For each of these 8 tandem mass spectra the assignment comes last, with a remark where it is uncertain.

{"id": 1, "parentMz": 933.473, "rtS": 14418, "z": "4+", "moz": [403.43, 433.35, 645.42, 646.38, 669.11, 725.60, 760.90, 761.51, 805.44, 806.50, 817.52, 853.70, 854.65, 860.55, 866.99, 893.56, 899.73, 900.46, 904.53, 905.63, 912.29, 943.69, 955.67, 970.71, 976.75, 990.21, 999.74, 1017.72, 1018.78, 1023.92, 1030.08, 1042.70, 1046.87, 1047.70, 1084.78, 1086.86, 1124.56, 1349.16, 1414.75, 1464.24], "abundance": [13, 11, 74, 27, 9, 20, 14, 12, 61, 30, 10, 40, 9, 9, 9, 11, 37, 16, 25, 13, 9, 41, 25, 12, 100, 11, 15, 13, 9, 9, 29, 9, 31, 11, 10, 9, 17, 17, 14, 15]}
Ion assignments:
m/z 403.43: y5^2+
m/z 433.35: y2
m/z 645.42: y4
m/z 646.38: y4 isotope
m/z 725.60: b11^2+
m/z 805.44: y5
m/z 806.50: y5 isotope
m/z 853.70: b14^2+
m/z 893.56: b6
m/z 904.53: y6
m/z 905.63: y6 isotope
m/z 955.67: b16^2+
m/z 990.21: b17-H2O^2+
m/z 1017.72: y7
m/z 1018.78: y7 isotope
m/z 1046.87: b18-H2O^2+
m/z 1464.24: b26^2+
Assignment: [TMT6plex]-NYDGDVQSDILAQGFGSLGLM[Oxidation]TSVLVC[Carbamidomethyl]PDGK[TMT6plex]
Confidence: 60%

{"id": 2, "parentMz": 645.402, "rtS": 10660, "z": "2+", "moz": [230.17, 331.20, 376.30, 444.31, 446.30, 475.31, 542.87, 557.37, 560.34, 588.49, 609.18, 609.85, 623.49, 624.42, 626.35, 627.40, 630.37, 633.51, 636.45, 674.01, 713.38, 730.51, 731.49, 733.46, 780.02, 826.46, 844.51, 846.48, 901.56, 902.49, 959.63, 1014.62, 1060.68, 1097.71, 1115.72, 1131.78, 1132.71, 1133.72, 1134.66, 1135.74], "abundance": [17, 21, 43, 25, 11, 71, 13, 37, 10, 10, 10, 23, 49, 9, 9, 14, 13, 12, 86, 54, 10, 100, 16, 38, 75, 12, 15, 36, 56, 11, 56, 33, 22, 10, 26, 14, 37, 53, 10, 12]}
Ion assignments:
m/z 331.20: b1
m/z 444.31: b2
m/z 446.30: y4
m/z 557.37: b3
m/z 626.35: b4-H2O
m/z 627.40: b4-NH3
m/z 636.45: prec-H2O^2+
m/z 713.38: b5-H2O
m/z 731.49: b5
m/z 733.46: y7
m/z 826.46: b6-H2O
m/z 844.51: b6
m/z 846.48: y8
m/z 901.56: b7
m/z 902.49: b7 isotope
m/z 959.63: y9
m/z 1014.62: b8
m/z 1097.71: b9-H2O
m/z 1115.72: b9
Assignment: [TMT6plex]-TLLSSLGITR
Confidence: 99%
Mods: a TMT 6/10/11-plex tag on the N-terminus
Intensity explained: 44%
Bonds covered: 8 of 9
From protein: Alpha-1-antiproteinase (Serpina1, P17475)
Organism: Rattus norvegicus
Order not shown by the fragments: none

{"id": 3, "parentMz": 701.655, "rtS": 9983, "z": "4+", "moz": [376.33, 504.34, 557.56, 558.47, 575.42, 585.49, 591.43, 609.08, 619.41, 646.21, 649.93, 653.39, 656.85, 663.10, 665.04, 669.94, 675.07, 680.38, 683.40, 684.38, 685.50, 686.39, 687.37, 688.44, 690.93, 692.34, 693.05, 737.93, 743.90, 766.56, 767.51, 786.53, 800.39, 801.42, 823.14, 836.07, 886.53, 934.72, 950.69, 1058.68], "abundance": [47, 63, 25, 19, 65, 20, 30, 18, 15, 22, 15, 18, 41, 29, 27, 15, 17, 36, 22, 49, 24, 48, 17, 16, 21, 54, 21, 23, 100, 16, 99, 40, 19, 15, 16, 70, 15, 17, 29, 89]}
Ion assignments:
m/z 376.33: y1
m/z 504.34: y2
m/z 575.42: y3
m/z 686.39: b8^2+
m/z 766.56: y12^2+
m/z 786.53: b10^2+
m/z 836.07: b11^2+
m/z 886.53: b12^2+ or y6-H2O
m/z 950.69: b13^2+
m/z 1058.68: y15^2+ or b15^2+
Assignment: [TMT6plex]-LESEK[TMT6plex]LNVAEVTQSEIAQK[TMT6plex]
Confidence: 99%
Mods: a TMT 6/10/11-plex tag on the N-terminus, a TMT 6/10/11-plex tag on K5 and a TMT 6/10/11-plex tag on K19
Intensity explained: 36%
Bonds covered: 8 of 18
From protein: Alpha-parvin (Parva, Q9HB97)
Organism: Rattus norvegicus
Order not shown by the fragments: L1-N7, A9-E10, T12-Q13, S14-I16

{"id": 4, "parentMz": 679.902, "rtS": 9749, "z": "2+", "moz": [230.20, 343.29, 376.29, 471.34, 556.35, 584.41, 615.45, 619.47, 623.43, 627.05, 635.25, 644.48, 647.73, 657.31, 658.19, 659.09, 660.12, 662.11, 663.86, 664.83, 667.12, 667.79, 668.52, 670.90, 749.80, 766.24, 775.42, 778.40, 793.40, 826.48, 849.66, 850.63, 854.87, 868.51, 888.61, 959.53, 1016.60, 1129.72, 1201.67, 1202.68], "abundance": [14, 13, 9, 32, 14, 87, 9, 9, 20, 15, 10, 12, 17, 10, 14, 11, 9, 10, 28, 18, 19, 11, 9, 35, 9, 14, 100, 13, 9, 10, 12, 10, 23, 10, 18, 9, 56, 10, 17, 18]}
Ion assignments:
m/z 343.29: b1
m/z 471.34: b3
m/z 556.35: a4
m/z 584.41: b4
m/z 670.90: prec-H2O^2+
m/z 775.42: y7
m/z 778.40: b6
m/z 849.66: b7
m/z 888.61: y8
m/z 959.53: y9
m/z 1016.60: y10
Assignment: [TMT6plex]-LGALPPAFSTR
Confidence: 99%
Mods: a TMT 6/10/11-plex tag on the N-terminus
Intensity explained: 50%
Bonds covered: 6 of 10
From protein: Staphylococcal nuclease domain-containing protein 1 (Snd1, Q66X93)
Organism: Rattus norvegicus
Order not shown by the fragments: F8-R11

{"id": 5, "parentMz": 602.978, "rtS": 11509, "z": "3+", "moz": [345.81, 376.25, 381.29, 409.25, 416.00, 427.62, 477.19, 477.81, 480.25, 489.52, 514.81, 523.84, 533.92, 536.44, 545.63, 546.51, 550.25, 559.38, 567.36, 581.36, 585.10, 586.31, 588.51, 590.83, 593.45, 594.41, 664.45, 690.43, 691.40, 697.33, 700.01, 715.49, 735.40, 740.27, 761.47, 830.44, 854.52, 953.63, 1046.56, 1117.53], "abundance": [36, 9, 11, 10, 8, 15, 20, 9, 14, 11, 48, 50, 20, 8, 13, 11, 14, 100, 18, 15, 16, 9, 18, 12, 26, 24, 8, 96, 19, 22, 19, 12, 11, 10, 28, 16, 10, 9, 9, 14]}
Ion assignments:
m/z 345.81: y6^2+
m/z 381.29: y7^2+
m/z 409.25: y3
m/z 480.25: y4
m/z 489.52: y9^2+
m/z 514.81: b7-H2O^2+
m/z 523.84: b7^2+
m/z 550.25: b8-H2O^2+
m/z 559.38: b8^2+
m/z 593.45: y5
m/z 664.45: b10^2+
m/z 690.43: y6
m/z 691.40: y6 isotope
m/z 697.33: b4-H2O
m/z 700.01: b11^2+
m/z 715.49: b4
m/z 735.40: b12^2+
m/z 761.47: y7
m/z 830.44: b5
m/z 1046.56: b7
m/z 1117.53: b8
Assignment: [TMT6plex]-ADWLDSEAPLAAYR
Confidence: 99%
Mods: a TMT 6/10/11-plex tag on the N-terminus
Intensity explained: 69%
Bonds covered: 8 of 13
From protein: Peroxisomal acyl-coenzyme A oxidase 3 (Acox3, Q63448)
Organism: Rattus norvegicus
Order not shown by the fragments: A1-L4, S6-E7, Y13-R14

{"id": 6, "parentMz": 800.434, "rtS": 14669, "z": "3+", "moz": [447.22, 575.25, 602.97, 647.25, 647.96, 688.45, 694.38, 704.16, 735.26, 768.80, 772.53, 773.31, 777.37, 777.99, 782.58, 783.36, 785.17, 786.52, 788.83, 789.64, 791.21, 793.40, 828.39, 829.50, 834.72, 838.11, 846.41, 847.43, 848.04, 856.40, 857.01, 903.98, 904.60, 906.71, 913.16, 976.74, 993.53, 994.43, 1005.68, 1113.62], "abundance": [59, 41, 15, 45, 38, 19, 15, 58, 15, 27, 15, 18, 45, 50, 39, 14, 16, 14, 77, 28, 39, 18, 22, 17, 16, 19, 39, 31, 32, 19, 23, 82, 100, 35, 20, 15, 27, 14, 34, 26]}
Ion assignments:
m/z 447.22: y4
m/z 575.25: y5
m/z 602.97: b10-H2O^2+
m/z 647.25: b11^2+
m/z 688.45: y6
m/z 694.38: b4
m/z 704.16: b12^2+
m/z 777.37: b13^2+
m/z 793.40: b5
m/z 828.39: y8-H2O
m/z 846.41: y8
m/z 856.40: b15^2+
m/z 903.98: b16-H2O^2+
m/z 906.71: b6
m/z 913.16: b16^2+
m/z 993.53: y9
m/z 994.43: y9 isotope
m/z 1005.68: b18^2+
Assignment: [TMT6plex]-FGFIVIDGSGALFGTLQGNTR
Confidence: 90%
Mods: a TMT 6/10/11-plex tag on the N-terminus
Intensity explained: 48%
Bonds covered: 10 of 20
From protein: Eukaryotic peptide chain release factor subunit 1 (Etf1, Q5U2Q7)
Organism: Rattus norvegicus
Order not shown by the fragments: F1-I4, D7-A11, G14-T15, N19-R21

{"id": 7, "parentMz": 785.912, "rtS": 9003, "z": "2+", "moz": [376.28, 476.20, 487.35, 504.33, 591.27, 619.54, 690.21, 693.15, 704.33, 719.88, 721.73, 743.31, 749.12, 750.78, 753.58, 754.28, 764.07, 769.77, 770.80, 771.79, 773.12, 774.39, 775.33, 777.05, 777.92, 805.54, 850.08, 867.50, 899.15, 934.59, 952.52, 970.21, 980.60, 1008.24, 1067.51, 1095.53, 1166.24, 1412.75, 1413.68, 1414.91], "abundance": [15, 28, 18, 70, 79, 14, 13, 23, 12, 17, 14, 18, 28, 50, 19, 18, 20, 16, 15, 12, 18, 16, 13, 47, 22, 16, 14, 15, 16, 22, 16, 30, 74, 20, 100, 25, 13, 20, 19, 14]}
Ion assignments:
m/z 376.28: y1
m/z 476.20: b2
m/z 487.35: y2-NH3
m/z 504.33: y2
m/z 591.27: b3
m/z 704.33: b4
m/z 777.05: prec-H2O^2+
m/z 805.54: b5
m/z 867.50: y5
m/z 952.52: b6
m/z 980.60: y6
m/z 1067.51: b7
m/z 1095.53: y7
Assignment: [TMT6plex]-MDDLTFDQK[TMT6plex]
Confidence: 99%
Mods: a TMT 6/10/11-plex tag on the N-terminus and a TMT 6/10/11-plex tag on K9
Intensity explained: 50%
Bonds covered: 7 of 8
From protein: Gamma-butyrobetaine dioxygenase (Bbox1, Q9QZU7)
Organism: Rattus norvegicus
Order not shown by the fragments: M1-D2

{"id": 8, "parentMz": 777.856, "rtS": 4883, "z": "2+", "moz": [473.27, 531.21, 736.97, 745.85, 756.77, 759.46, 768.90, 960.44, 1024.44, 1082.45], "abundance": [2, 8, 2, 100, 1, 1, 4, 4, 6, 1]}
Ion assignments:
m/z 473.27: y4
m/z 531.21: b3
m/z 768.90: prec-H2O^2+
m/z 1024.44: y9
m/z 1082.45: b8
Assignment: [TMT6plex]-EGDSMM[Oxidation]GEQVAR
Confidence: 35%
Could also be: [TMT6plex]-EGDSM[Oxidation]MGEQVAR (25%)

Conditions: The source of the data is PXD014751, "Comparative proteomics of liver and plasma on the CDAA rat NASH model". Source organism: Rattus norvegicus. Recorded for this sample: strain: Han Wistar (RjHan:WI); time: 12 weeks on diet; diet: CDAA and CSAA animals mixed in one TMT plex. Enzymatic digestion was performed using trypsin. Run on Orbitrap Fusion Lumos, fragmented with CID. Fragment tolerance: 0.5 m/z.